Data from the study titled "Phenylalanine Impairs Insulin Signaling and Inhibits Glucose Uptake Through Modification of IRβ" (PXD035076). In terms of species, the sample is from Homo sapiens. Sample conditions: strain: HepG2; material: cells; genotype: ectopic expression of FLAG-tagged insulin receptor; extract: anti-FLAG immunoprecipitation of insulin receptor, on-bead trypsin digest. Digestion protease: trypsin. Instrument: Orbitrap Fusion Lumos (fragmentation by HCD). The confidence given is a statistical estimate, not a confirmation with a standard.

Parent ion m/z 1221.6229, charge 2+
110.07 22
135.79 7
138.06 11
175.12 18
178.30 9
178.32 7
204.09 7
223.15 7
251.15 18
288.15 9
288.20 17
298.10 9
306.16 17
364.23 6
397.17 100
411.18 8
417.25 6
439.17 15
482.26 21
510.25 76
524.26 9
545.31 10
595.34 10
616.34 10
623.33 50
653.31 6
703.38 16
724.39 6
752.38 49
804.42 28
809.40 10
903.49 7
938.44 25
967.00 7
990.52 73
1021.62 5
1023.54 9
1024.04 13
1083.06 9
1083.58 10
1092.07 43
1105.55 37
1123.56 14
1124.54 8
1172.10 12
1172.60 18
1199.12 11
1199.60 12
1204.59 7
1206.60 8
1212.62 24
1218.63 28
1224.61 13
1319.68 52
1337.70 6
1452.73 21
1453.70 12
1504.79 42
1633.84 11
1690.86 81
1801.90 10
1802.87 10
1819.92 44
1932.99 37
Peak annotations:
110.07 → imm. H
175.12 → y1
223.15 → HL-CO internal
251.15 → HL internal
288.20 → y2
298.10 → C[Carbamidomethyl]H internal
364.23 → HLL internal
397.17 → b3
411.18 → C[Carbamidomethyl]HL internal
417.25 → y3
482.26 → a4
510.25 → b4
524.26 → C[Carbamidomethyl]HLL internal
545.31 → y4
595.34 → a5
616.34 → y5
623.33 → b5
703.38 → y6
724.39 → a6
752.38 → b6
804.42 → y7
809.40 → b7
903.49 → y8
938.44 → b8
967.00 → y17++
990.52 → y9
1023.54 → y18++
1024.04 → y18++ iso1
1083.06 → y19-H2O++
1092.07 → y19++
1105.55 → y10
1123.56 → b9
1172.10 → y20++
1172.60 → y20++ iso1
1206.60 → b10-H2O
1212.62 → precursor-H2O++
1218.63 → y11
1224.61 → b10
1319.68 → y12
1337.70 → b11
1452.73 → b12
1504.79 → y13
1633.84 → y14
1690.86 → y15
1801.90 → y16-H2O
1802.87 → y16-NH3
1819.92 → y16
1932.99 → y17
Proposed peptides:
1) VC[Carbamidomethyl]HLLEGEK[Carbamidomethyl]TIDSVTSAQELR, 0.90
PTMs: carbamidomethylation on C2 and carbamidomethylation on K9
Elemental formula: C102H172N30O37S
Theoretical neutral mass: 2441.2220 Da
Bonds covered: 20 of 20
Species: Homo sapiens
Order not shown by the fragments: none